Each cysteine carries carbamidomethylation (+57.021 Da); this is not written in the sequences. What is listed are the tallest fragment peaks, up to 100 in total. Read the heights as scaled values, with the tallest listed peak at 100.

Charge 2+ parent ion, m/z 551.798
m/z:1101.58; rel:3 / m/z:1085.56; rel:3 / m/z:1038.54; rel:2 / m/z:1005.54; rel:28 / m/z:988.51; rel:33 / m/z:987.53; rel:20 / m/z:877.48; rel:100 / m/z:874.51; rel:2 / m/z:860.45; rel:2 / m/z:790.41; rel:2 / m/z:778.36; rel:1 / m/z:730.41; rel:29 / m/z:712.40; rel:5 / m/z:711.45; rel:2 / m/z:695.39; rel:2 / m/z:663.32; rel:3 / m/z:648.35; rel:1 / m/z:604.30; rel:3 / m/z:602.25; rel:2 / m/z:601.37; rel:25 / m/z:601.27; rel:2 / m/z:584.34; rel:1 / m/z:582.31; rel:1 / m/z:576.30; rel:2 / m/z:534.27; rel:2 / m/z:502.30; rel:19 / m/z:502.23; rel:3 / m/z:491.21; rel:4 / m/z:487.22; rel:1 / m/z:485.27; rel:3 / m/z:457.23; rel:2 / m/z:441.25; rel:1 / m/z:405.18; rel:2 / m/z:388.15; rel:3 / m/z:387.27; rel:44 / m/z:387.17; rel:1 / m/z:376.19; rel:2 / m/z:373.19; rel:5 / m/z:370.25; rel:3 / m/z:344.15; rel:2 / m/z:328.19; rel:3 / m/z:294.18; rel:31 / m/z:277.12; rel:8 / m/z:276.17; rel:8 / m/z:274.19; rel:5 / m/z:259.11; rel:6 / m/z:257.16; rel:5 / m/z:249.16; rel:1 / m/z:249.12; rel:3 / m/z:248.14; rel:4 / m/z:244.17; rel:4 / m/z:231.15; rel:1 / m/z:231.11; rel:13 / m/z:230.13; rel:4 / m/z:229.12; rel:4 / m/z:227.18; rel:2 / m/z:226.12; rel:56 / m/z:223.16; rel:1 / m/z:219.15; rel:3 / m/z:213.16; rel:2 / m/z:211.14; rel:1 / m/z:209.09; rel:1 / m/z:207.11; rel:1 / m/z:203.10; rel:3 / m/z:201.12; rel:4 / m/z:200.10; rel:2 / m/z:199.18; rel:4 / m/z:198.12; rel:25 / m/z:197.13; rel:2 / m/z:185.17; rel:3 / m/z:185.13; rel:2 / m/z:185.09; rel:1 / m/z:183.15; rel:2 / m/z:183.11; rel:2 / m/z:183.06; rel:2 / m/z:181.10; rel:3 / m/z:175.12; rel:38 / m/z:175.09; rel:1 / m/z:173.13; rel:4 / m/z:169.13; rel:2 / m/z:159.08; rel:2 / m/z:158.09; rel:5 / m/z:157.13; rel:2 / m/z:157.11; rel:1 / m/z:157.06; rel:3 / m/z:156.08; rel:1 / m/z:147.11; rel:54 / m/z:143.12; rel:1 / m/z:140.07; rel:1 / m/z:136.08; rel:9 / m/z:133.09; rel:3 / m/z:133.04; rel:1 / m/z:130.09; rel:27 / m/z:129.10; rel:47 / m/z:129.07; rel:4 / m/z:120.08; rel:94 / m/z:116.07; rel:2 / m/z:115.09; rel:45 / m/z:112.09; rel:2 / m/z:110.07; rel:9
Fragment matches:
- 175.12: y(1)+ +R
- 274.19: y(2)+ +V
- 387.27: y(3)+ +L
- 502.30: y(4)+ +D
- 601.37: y(5)+ +V
- 730.41: y(6)+ +E
- 877.48: y(7)+ +F
- 1005.54: y(8)+ +Q
- 226.12: b(2)+ +PQ
- 373.19: b(3)+ +F
- 502.23: b(4)+ +E
- 157.11: y(1)-H2O+
- 158.09: y(1)-NH3+
- 257.16: y(2)-NH3+
- 370.25: y(3)-NH3+
- 485.27: y(4)-NH3+
- 584.34: y(5)-NH3+
- 712.40: y(6)-H2O+
- 860.45: y(7)-NH3+
- 987.53: y(8)-H2O+
- 988.51: y(8)-NH3+
- 209.09: b(2)-NH3+
- 198.12: a(2)+
- 185.17: LV-CO internal
- 201.12: EV-CO internal
- 213.16: LV internal
- 229.12: EV internal
- 249.12: FE-CO internal
- 259.11: FE-H2O internal
- 277.12: FE internal
- 344.15: EVD internal
- 376.19: FEV internal
- 387.17: QFE-H2O internal
- 405.18: QFE internal
- 457.23: EVDL internal
- 112.09: immonium R-NH3
- 120.08: immonium F
Shortlist:
  PQFEVDLVR (confidence 99%)
Backbone bonds with an ion: 8 of 8; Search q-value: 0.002

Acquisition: Species listed for the study: Spodoptera frugiperda and Trichoplusia ni. Recorded for this sample: strain: Sf21; material: cells; extract: tryptic peptides, high pH reversed-phase prefractionated; method: MaxQuant Andromeda peak list, HCD FTMS. The protease here was trypsin. Peaks come from MaxQuant's processed lists, in which most multiply charged fragments are given as 1+.